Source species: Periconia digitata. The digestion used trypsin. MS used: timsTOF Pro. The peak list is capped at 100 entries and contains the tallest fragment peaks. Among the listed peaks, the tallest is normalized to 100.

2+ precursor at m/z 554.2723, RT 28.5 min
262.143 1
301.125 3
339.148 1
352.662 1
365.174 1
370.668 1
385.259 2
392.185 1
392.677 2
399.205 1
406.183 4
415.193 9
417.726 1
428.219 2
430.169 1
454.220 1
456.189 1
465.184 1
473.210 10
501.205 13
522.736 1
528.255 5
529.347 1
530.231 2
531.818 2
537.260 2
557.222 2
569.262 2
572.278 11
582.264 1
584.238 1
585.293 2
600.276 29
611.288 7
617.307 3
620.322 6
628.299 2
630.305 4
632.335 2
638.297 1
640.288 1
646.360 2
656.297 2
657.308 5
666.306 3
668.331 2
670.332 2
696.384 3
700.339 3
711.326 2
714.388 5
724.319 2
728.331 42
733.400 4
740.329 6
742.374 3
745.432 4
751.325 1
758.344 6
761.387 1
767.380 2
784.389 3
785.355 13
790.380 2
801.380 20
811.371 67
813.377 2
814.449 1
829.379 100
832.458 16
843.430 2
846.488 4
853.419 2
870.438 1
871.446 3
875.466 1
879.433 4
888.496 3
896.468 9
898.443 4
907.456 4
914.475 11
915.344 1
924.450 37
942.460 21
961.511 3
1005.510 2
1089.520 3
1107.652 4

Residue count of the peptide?
The peptide has 9 residues.

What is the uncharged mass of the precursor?
Take the m/z, subtract 1.00728, multiply what remains by 2, and you get 1106.530 Da.

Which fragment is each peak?
y7 907.46
b4 501.21
b5 +V 600.28
b6 +Q 728.33
b7 +T 829.38
b7²⁺ 415.19
b8 +I 942.46
b5-H2O 582.26
b7-H2O 811.37
b7-H2O²⁺ 406.18
b8-H2O 924.45
a4 473.21
a5 572.28
a6 700.34
a7 801.38
int(YH) 301.13
int(EYH) 430.17
int(YHVQ) 528.26

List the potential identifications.
AEYHVQTIF
Estimated confidence: high

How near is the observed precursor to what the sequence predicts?
The error is -8.7 ppm relative to the theoretical m/z of 554.2771.